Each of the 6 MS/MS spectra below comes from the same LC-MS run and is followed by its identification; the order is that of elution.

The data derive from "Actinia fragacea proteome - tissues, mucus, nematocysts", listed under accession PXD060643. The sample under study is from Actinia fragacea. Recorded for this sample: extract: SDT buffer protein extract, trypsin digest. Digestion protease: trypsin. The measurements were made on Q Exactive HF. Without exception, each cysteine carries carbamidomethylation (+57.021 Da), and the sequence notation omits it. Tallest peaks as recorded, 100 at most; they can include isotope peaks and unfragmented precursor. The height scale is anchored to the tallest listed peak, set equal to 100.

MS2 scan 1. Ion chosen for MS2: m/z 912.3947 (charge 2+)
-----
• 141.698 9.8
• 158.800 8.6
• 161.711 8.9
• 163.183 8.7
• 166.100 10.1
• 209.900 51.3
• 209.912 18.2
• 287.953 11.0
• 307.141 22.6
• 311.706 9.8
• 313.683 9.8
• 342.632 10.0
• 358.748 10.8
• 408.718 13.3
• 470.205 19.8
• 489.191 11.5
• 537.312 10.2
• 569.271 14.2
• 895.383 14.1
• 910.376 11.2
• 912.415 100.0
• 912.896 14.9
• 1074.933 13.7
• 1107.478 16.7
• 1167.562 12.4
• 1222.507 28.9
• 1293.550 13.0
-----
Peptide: LDSTNANSHEGEVYCK
Estimated probability: 0.90
PTMs: only the fixed ones; Formula: C74H114N22O30S; Mass error: -2.4 ppm; Share of listed intensity explained: 20%; Precursor neutral mass: 1822.775 Da
Labelled peaks: [(307.141, "y2+"), (470.205, "y3+"), (569.271, "y4+"), (1222.507, "y10+"), (1293.550, "y11+")]

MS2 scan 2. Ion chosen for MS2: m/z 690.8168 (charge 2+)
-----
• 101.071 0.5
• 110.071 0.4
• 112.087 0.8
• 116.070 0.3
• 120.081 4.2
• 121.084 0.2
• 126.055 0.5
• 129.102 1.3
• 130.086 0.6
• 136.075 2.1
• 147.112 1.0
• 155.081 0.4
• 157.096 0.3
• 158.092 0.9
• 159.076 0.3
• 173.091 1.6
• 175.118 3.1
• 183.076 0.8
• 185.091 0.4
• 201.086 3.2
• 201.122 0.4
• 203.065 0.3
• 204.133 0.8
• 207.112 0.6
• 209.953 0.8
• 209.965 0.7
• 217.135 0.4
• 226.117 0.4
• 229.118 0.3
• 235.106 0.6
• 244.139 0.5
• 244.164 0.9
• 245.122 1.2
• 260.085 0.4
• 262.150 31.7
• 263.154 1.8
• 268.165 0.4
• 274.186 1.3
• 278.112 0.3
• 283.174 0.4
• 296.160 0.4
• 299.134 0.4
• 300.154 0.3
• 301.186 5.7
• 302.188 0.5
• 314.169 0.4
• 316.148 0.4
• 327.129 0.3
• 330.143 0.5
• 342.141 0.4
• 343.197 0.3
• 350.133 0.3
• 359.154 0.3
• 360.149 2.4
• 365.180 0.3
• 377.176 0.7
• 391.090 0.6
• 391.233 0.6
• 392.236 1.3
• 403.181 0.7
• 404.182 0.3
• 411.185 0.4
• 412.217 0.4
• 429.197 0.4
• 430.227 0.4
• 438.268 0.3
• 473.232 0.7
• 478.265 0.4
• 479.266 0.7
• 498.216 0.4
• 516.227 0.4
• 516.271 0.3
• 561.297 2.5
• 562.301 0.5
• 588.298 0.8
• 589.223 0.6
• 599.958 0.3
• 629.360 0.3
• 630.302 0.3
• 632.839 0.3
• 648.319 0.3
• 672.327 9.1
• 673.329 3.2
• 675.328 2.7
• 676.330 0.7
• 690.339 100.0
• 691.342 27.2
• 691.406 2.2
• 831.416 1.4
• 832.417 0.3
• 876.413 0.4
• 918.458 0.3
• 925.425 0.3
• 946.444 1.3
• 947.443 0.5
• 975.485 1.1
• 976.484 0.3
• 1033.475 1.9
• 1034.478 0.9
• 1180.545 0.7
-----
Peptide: EAFSDGVSGTEPGK
Estimated probability: 0.99
PTMs: none; Formula: C58H89N15O24; Mass error: -1.0 ppm; Share of listed intensity explained: 14%; Precursor neutral mass: 1379.619 Da
Labelled peaks: [(120.081, "immonium F"), (121.084, "immonium F M+1"), (129.102, "y1-H2O+"), (130.086, "y1-NH3+"), (147.112, "y1+"), (173.091, "a2+"), (183.076, "b2-H2O+"), (201.086, "b2+"), (204.133, "y2+"), (260.085, "internal SDG"), (283.174, "y3-H2O+"), (301.186, "y3+"), (302.188, "y3+ M+1"), (330.143, "b3-H2O+"), (350.133, "internal FSD"), (359.154, "internal SDGV"), (412.217, "y4-H2O+"), (430.227, "y4+"), (588.298, "y6+"), (589.223, "b6-H2O+"), (675.328, "y7+"), (676.330, "y7+ M+1"), (831.416, "y9+"), (832.417, "y9+ M+1"), (946.444, "y10+"), (947.443, "y10+ M+1"), (1033.475, "y11+"), (1034.478, "y11+ M+1"), (1180.545, "y12+")]

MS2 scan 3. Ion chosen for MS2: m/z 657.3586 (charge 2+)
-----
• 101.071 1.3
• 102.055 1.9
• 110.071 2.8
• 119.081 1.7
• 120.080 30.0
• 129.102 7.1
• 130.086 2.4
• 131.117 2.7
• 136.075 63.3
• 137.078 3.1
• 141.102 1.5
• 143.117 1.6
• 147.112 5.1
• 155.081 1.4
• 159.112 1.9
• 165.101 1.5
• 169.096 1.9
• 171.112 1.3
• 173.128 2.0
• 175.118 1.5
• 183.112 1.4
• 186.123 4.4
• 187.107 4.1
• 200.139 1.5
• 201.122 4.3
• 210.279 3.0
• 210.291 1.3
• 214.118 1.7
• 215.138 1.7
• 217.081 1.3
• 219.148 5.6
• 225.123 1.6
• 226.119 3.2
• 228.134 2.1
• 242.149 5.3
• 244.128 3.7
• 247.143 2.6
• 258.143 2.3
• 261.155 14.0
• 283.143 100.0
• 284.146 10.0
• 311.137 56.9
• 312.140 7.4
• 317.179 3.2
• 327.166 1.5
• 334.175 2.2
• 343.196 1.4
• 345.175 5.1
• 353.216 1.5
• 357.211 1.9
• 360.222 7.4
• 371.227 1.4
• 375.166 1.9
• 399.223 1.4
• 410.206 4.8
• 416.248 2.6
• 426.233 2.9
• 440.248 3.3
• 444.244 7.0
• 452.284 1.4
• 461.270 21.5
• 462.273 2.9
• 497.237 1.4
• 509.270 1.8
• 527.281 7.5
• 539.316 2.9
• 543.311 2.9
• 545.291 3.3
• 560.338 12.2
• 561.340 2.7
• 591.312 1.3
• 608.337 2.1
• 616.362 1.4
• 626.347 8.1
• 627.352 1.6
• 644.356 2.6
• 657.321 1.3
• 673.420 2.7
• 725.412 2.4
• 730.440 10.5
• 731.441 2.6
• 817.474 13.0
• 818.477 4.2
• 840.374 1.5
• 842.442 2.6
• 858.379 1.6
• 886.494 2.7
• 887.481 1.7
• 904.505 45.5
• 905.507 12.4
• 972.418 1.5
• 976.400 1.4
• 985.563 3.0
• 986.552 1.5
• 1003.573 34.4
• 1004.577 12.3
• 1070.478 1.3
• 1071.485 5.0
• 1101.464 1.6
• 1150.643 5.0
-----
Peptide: YFVSSGIVTVNK
Estimated probability: 0.99
PTMs: none; Formula: C61H96N14O18; Mass error: -0.0 ppm; Share of listed intensity explained: 84%; Precursor neutral mass: 1312.703 Da
Labelled peaks: [(120.080, "immonium F"), (129.102, "y1-H2O+"), (130.086, "y1-NH3+"), (136.075, "immonium Y"), (137.078, "immonium Y M+1"), (143.117, "internal GI-CO"), (147.112, "y1+"), (159.112, "internal VS-CO"), (169.096, "internal VS-H2O"), (171.112, "internal GI"), (173.128, "internal VT-CO"), (183.112, "internal VT-H2O"), (186.123, "internal VN-CO"), (187.107, "internal VS"), (201.122, "internal VT"), (214.118, "internal VN"), (219.148, "internal FV-CO"), (244.128, "y2-NH3+"), (247.143, "internal FV"), (258.143, "internal SGI"), (261.155, "y2+"), (283.143, "a2+"), (284.146, "a2+ M+1"), (311.137, "b2+"), (312.140, "b2+ M+1"), (334.175, "internal FVS"), (343.196, "y3-NH3+"), (345.175, "internal SSGI"), (357.211, "y7-NH3++"), (360.222, "y3+"), (371.227, "internal GIVT"), (410.206, "b3+"), (444.244, "y4-NH3+"), (461.270, "y4+"), (462.273, "y4+ M+1"), (497.237, "b4+"), (543.311, "y5-NH3+"), (560.338, "y5+"), (561.340, "y5+ M+1"), (673.420, "y6+"), (730.440, "y7+"), (731.441, "y7+ M+1"), (817.474, "y8+"), (818.477, "y8+ M+1"), (886.494, "y9-H2O+"), (887.481, "y9-NH3+"), (904.505, "y9+"), (905.507, "y9+ M+1"), (985.563, "y10-H2O+"), (986.552, "y10-NH3+"), (1003.573, "y10+"), (1004.577, "y10+ M+1"), (1150.643, "y11+")]

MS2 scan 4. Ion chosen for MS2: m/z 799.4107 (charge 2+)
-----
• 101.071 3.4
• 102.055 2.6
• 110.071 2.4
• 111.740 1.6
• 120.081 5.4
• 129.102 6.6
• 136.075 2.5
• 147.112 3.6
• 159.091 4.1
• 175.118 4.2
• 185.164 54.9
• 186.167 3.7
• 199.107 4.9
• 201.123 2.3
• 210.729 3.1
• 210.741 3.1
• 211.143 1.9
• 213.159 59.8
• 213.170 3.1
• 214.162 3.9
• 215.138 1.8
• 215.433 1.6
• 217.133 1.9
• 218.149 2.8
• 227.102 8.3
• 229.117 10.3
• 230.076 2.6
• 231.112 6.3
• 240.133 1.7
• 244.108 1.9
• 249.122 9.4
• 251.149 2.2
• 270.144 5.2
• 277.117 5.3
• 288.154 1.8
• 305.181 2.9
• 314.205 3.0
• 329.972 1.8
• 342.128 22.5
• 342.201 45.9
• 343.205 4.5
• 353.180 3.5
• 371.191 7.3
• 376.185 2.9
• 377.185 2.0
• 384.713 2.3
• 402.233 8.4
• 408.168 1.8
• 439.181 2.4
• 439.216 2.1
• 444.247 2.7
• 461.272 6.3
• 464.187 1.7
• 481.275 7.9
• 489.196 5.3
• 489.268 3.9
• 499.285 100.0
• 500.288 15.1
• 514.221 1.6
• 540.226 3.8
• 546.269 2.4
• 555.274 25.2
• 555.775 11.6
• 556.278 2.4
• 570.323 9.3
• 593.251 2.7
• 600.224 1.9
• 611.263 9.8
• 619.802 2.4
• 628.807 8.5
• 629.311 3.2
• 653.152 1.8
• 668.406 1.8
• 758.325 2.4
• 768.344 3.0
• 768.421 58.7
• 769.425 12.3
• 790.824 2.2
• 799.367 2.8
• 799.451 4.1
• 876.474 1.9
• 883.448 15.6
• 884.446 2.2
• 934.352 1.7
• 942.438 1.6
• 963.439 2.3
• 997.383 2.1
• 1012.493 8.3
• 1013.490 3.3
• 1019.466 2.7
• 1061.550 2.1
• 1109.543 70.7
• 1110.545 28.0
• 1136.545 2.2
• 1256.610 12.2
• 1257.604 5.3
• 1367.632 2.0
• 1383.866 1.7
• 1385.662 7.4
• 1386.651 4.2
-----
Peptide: LVEFPEDPTAPPSAK
Estimated probability: 0.99
PTMs: none; Formula: C73H112N16O24; Mass error: +2.1 ppm; Share of listed intensity explained: 86%; Precursor neutral mass: 1596.807 Da
Labelled peaks: [(102.055, "immonium E"), (120.081, "immonium F"), (129.102, "y1-H2O+"), (147.112, "y1+"), (185.164, "a2+"), (186.167, "a2+ M+1"), (199.107, "internal PT"), (201.123, "y2-NH3+"), (213.159, "b2+"), (214.162, "b2+ M+1"), (218.149, "y2+"), (227.102, "internal PE"), (229.117, "internal VE"), (249.122, "internal EF-CO"), (270.144, "internal PTA"), (277.117, "internal EF"), (288.154, "y3-NH3+"), (305.181, "y3+"), (314.205, "a3+"), (342.128, "internal PED"), (342.201, "b3+"), (343.205, "b3+ M+1"), (353.180, "internal APPS"), (376.185, "internal VEF"), (384.713, "y8++"), (402.233, "y4+"), (439.181, "internal PEDP"), (461.272, "a4+"), (481.275, "y5-H2O+"), (489.196, "internal FPED"), (489.268, "b4+"), (499.285, "y5+"), (500.288, "y5+ M+1"), (540.226, "internal PEDPT"), (546.269, "y11-H2O++"), (555.274, "y11++"), (555.775, "y11++ M+1"), (556.278, "y11++ M+2"), (570.323, "y6+"), (611.263, "internal PEDPTA"), (619.802, "y12-H2O++"), (628.807, "y12++"), (629.311, "y12++ M+1"), (768.421, "y8+"), (769.425, "y8+ M+1"), (883.448, "y9+"), (884.446, "y9+ M+1"), (1012.493, "y10+"), (1013.490, "y10+ M+1"), (1109.543, "y11+"), (1110.545, "y11+ M+1"), (1256.610, "y12+"), (1257.604, "y12+ M+1"), (1367.632, "y13-H2O+"), (1385.662, "y13+")]

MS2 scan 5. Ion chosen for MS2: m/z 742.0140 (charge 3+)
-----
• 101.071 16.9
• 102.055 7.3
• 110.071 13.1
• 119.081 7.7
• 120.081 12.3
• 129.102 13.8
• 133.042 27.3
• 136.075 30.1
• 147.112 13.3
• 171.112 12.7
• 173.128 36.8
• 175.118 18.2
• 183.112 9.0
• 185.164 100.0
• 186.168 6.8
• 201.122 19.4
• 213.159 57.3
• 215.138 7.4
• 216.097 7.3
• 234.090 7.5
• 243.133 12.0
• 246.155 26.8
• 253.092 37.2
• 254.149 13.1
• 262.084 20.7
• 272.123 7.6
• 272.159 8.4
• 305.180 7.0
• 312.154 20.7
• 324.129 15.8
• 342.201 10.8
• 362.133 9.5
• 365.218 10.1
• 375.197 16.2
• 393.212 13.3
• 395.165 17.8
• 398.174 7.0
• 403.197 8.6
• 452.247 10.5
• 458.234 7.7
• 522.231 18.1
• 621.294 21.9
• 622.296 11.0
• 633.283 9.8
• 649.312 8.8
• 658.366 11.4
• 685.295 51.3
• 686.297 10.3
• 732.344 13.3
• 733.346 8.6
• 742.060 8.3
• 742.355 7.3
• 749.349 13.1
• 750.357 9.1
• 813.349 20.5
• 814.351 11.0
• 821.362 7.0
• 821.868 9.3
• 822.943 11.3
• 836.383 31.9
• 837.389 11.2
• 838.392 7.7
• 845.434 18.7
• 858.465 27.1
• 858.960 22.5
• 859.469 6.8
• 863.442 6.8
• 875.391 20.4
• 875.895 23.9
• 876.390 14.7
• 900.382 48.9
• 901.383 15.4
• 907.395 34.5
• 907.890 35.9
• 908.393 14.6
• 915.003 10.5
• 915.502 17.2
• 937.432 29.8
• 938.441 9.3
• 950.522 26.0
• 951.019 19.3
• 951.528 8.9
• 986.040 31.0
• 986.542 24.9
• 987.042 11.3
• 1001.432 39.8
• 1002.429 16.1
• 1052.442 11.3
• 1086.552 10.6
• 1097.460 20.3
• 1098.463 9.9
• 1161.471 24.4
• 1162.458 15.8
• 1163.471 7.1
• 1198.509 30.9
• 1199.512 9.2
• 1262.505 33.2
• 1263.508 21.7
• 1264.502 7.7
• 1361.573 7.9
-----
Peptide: VLESYGLTVTCTSQYM(ox)EAR
Estimated probability: 0.99
PTMs: oxidation on M16; Formula: C94H150N24O34S2; Mass error: +0.6 ppm; Share of listed intensity explained: 53%; Precursor neutral mass: 2223.020 Da
Labelled peaks: [(101.071, "immonium Q"), (102.055, "immonium E"), (133.042, "immonium C(cam)"), (136.075, "immonium Y"), (175.118, "y1+"), (185.164, "a2+"), (186.168, "a2+ M+1"), (213.159, "b2+"), (246.155, "y2+"), (254.149, "internal GLT-H2O"), (272.159, "internal GLT"), (342.201, "b3+"), (375.197, "y3+"), (398.174, "y6-H2O++"), (458.234, "y4-CH4SO+"), (522.231, "y4+"), (621.294, "y5-CH4SO+"), (622.296, "y5-CH4SO+ M+1"), (649.312, "b6+"), (685.295, "y5+"), (686.297, "y5+ M+1"), (749.349, "y6-CH4SO+"), (750.357, "y6-CH4SO+ M+1"), (813.349, "y6+"), (814.351, "y6+ M+1"), (836.383, "y7-CH4SO+"), (837.389, "y7-CH4SO+ M+1"), (838.392, "y7-CH4SO+ M+2"), (845.434, "b8-H2O+"), (863.442, "b8+"), (900.382, "y7+"), (901.383, "y7+ M+1"), (937.432, "y8-CH4SO+"), (938.441, "y8-CH4SO+ M+1"), (1001.432, "y8+"), (1002.429, "y8+ M+1"), (1097.460, "y9-CH4SO+"), (1098.463, "y9-CH4SO+ M+1"), (1161.471, "y9+"), (1198.509, "y10-CH4SO+"), (1199.512, "y10-CH4SO+ M+1"), (1262.505, "y10+"), (1263.508, "y10+ M+1"), (1264.502, "y10+ M+2"), (1361.573, "y11+")]

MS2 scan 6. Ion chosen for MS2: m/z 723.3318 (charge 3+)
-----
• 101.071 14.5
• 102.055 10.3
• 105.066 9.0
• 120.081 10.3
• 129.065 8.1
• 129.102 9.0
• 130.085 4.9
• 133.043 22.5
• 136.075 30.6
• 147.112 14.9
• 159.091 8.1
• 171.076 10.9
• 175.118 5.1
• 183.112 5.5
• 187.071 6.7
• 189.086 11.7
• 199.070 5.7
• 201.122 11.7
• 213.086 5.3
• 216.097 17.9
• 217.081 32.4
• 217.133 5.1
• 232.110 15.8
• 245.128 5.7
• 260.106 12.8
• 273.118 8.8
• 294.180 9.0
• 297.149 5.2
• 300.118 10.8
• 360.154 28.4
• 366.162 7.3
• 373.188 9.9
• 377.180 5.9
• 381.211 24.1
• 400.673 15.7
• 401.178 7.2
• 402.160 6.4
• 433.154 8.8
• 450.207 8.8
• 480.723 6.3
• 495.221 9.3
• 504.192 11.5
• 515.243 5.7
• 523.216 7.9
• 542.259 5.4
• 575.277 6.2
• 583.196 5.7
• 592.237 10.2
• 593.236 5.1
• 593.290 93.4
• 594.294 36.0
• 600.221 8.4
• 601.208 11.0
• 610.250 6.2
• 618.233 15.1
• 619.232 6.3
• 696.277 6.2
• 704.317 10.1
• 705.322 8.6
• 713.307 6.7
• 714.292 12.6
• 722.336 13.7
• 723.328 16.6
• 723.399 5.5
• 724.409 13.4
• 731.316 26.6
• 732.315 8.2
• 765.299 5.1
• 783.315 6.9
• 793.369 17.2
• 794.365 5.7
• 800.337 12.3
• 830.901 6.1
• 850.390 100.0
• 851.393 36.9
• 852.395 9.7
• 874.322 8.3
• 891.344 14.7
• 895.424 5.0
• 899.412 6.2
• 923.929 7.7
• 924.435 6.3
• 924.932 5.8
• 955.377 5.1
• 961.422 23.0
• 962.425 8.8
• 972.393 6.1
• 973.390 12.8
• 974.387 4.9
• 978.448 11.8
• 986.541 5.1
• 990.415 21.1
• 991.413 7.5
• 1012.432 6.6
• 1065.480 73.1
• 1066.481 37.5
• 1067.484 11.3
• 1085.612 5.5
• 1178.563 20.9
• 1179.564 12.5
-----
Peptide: TDTDANICVISQGAEPDSFK
Estimated probability: 0.99
PTMs: only the fixed ones; Formula: C90H142N24O36S; Mass error: -0.2 ppm; Share of listed intensity explained: 75%; Precursor neutral mass: 2166.974 Da
Labelled peaks: [(101.071, "immonium Q"), (102.055, "immonium E"), (120.081, "immonium F"), (129.065, "internal GA"), (129.102, "y1-H2O+"), (130.085, "y1-NH3+"), (133.043, "immonium C(cam)"), (147.112, "y1+"), (183.112, "internal IS-H2O"), (187.071, "internal DA"), (189.086, "a2+"), (199.070, "b2-H2O+"), (201.122, "internal IS"), (213.086, "internal PD"), (216.097, "internal SQ"), (217.081, "b2+"), (232.110, "internal CV-CO"), (260.106, "internal CV"), (273.118, "internal SQG"), (294.180, "y2+"), (297.149, "y5++"), (300.118, "b3-H2O+"), (373.188, "internal ICV"), (381.211, "y3+"), (402.160, "internal TDAN"), (433.154, "b4+"), (480.723, "y9-H2O++"), (504.192, "b5+"), (575.277, "y5-H2O+"), (593.290, "y5+"), (594.294, "y5+ M+1"), (600.221, "b6-H2O+"), (601.208, "b6-NH3+"), (618.233, "b6+"), (619.232, "b6+ M+1"), (704.317, "y6-H2O+"), (705.322, "y6-H2O+ M+1"), (713.307, "b7-H2O+"), (714.292, "b7-NH3+"), (723.328, "parent+++"), (731.316, "b7+"), (732.315, "b7+ M+1"), (793.369, "y7+"), (850.390, "y8+"), (851.393, "y8+ M+1"), (852.395, "y8+ M+2"), (874.322, "b8-NH3+"), (891.344, "b8+"), (961.422, "y9-NH3+"), (962.425, "a9+"), (973.390, "b9-NH3+"), (974.387, "b9-NH3+ M+1"), (978.448, "y9+"), (990.415, "b9+"), (991.413, "b9+ M+1"), (1065.480, "y10+"), (1066.481, "y10+ M+1"), (1067.484, "y10+ M+2"), (1178.563, "y11+"), (1179.564, "y11+ M+1")]